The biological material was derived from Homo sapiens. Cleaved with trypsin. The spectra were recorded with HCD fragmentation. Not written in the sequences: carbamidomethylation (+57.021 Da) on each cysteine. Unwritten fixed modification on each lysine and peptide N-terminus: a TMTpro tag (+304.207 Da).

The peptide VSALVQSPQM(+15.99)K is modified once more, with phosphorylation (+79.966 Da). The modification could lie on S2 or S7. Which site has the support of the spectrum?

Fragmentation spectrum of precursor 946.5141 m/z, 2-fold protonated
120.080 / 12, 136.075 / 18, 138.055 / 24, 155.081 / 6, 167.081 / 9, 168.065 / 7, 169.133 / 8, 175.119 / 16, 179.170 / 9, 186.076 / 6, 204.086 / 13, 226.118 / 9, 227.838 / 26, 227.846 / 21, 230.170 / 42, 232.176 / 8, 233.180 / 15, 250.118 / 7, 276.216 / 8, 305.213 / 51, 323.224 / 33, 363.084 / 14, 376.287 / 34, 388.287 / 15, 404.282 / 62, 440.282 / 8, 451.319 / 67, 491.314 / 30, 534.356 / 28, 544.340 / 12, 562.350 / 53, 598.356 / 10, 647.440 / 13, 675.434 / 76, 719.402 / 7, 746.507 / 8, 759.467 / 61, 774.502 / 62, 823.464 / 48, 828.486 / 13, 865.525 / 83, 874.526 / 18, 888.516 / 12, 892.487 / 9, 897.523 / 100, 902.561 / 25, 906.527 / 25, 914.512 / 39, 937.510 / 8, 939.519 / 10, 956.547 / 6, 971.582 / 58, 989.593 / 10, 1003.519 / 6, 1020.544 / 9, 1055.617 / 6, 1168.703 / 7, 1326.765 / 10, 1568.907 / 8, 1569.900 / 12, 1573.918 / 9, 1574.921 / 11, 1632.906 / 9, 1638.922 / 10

The ion evidence from b(3) at 562.350, b(4) at 675.434 and b(5) at 774.502 matches a modified S7 and not a modification on S2. Site = S7; peptide = VSALVQS(+79.97)PQM(+15.99)K.

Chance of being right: 0.99
Fragment matches: 226.118 (internal PQ) | 305.213 (whole tag) | 376.287 (a(1)) | 404.282 (b(1)) | 451.319 (y(1)) | 491.314 (b(2)) | 534.356 (a(3)) | 544.340 (b(3)-H2O) | 562.350 (b(3)) | 598.356 (y(2)) | 647.440 (a(4)) | 675.434 (b(4)) | 746.507 (a(5)) | 759.467 (y(4)-CH4SO) | 774.502 (b(5)) | 823.464 (y(4)) | 892.487 (y(5)-H3PO4) | 897.523 (prec-H3PO4(2+)) | 902.561 (b(6)) | 914.512 (prec-CH4SO(2+)) | 937.510 (prec-H2O(2+)) | 971.582 (b(7)-H3PO4) | 1020.544 (y(6)-H3PO4)